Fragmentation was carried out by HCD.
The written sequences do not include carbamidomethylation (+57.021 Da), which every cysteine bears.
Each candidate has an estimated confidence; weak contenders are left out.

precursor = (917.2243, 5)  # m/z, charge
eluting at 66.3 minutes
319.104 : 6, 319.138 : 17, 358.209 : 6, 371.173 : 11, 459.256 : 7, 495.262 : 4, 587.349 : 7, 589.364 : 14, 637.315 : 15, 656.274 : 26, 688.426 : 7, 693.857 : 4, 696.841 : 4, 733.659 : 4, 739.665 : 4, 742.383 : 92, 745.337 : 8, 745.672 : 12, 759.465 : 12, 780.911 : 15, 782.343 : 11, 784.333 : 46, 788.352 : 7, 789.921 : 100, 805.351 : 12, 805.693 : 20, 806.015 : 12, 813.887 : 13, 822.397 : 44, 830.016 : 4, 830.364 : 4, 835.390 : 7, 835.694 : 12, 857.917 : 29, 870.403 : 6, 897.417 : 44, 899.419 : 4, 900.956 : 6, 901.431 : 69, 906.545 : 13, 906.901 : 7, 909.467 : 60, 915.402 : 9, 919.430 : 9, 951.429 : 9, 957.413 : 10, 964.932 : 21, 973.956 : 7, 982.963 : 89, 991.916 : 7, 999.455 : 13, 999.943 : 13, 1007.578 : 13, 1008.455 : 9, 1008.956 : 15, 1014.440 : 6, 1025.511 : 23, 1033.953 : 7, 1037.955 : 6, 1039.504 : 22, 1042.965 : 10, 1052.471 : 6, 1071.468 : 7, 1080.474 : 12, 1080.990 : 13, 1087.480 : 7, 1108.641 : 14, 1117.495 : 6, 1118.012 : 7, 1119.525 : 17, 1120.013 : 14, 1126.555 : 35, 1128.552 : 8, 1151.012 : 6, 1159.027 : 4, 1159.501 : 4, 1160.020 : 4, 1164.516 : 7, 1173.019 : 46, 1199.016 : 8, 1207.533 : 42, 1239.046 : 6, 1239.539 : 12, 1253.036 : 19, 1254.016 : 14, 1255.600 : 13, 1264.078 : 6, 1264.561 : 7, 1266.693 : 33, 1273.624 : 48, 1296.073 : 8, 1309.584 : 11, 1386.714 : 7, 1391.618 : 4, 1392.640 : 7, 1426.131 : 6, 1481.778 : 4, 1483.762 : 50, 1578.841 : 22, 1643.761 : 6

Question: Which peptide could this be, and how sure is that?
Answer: GNFLTGLGHRSDHYNCVSSGGQCLYSACPIFTKIQGTCYR
Confidence: 0.99
Other possibilities: none in contention

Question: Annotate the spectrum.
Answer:
int. SAC	319.104
b3	319.138
int. PIF	358.209
int. CPI	371.173
int. PIFT	459.256
y12+++	495.262
int. PIFTK	587.349
y10++	637.315
y5	656.274
y11++	693.857
b13++	696.841
b21+++	739.665
y12++	742.383
b22+++	782.343
y6	784.333
y13-NH3++	813.887
y13++	822.397
b15++	835.390
b23+++	835.694
y14++	857.917
y7	897.417
y15++	901.431
b16-NH3++	906.901
b16++	915.402
b17++	964.932
y16-H2O++	973.956
y16++	982.963
b18-H2O++	999.455
b18-NH3++	999.943
b18++	1008.455
b18++ isotope	1008.956
y8	1025.511
y17++	1039.504
b19-H2O++	1042.965
b20-H2O++	1071.468
b20++	1080.474
y18++	1119.525
y9	1126.555
b22-NH3++	1164.516
b22++	1173.019
b23++	1253.036
b12	1255.600
y10	1273.624
b24++	1309.584
y11	1386.714
y12	1483.762

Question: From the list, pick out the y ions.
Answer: y5, y6, y7, y8, y9, y10, y11, y12, y13, y14, y15, y16, y17 and y18.

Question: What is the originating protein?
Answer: Beta-defensin 1 (DEFB1, P60022), residues 22 to 61.